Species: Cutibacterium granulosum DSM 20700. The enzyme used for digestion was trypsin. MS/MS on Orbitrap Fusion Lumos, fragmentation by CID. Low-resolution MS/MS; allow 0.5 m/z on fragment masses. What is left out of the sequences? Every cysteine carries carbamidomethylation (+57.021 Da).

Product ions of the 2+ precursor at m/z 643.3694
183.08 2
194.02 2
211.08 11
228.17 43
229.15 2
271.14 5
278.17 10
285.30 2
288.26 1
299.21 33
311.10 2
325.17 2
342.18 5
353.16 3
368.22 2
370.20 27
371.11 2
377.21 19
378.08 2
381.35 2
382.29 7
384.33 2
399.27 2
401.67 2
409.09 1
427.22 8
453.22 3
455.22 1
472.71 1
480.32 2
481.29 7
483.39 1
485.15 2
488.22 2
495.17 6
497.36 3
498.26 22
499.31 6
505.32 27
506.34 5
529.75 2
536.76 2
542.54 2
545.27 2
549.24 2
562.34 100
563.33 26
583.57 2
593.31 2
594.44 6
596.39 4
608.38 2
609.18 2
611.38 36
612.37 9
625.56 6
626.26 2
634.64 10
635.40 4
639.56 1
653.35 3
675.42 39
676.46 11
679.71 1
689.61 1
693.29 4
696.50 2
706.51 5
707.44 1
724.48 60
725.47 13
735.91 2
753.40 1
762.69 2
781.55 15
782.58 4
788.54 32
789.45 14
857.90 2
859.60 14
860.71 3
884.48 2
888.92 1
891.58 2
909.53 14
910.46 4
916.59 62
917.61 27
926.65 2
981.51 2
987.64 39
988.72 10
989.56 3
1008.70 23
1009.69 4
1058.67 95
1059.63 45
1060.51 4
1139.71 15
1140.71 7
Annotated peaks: {"278.17": "y2 +MK", "377.21": "y3 +V", "505.32": "y4 +Q", "562.34": "y5 +G", "675.42": "y6 +I", "788.54": "y7 +L", "859.60": "y8 +A", "916.59": "y9 +G", "987.64": "y10 +A", "1058.67": "y11 +A", "228.17": "b2 +VQ", "299.21": "b3 +A", "370.20": "b4 +A", "427.22": "b5 +G", "498.26": "b6 +A", "611.38": "b7 +L", "724.48": "b8 +I", "781.55": "b9 +G", "909.53": "b10 +Q", "1008.70": "b11 +V", "1139.71": "b12 +M", "211.08": "b2-NH3", "353.16": "b4-NH3", "480.32": "b6-H2O", "481.29": "b6-NH3", "594.44": "b7-NH3", "706.51": "b8-H2O", "271.14": "a3", "342.18": "a4", "399.27": "a5", "696.50": "a8", "634.64": "precursor-H2O++", "371.11": "b4 M+1", "378.08": "y3 M+1", "499.31": "b6 M+1", "506.34": "y4 M+1", "563.33": "y5 M+1", "612.37": "b7 M+1", "676.46": "y6 M+1", "725.47": "b8 M+1", "782.58": "b9 M+1", "789.45": "y7 M+1", "860.71": "y8 M+1", "910.46": "b10 M+1", "917.61": "y9 M+1", "988.72": "y10 M+1", "1009.69": "b11 M+1", "1059.63": "y11 M+1", "1140.71": "b12 M+1"}
Possible peptides:
- VQAAGALIGQVMK (high)
Modified residues: none; Error: +1.4 ppm; Matched intensity: 90%; Bond coverage: 11 of 12; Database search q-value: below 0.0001; Protein match: Aspartyl/glutamyl-tRNA(Asn/Gln) amidotransferase subunit B (gatB, U1F287); Measured neutral mass: 1284.724 Da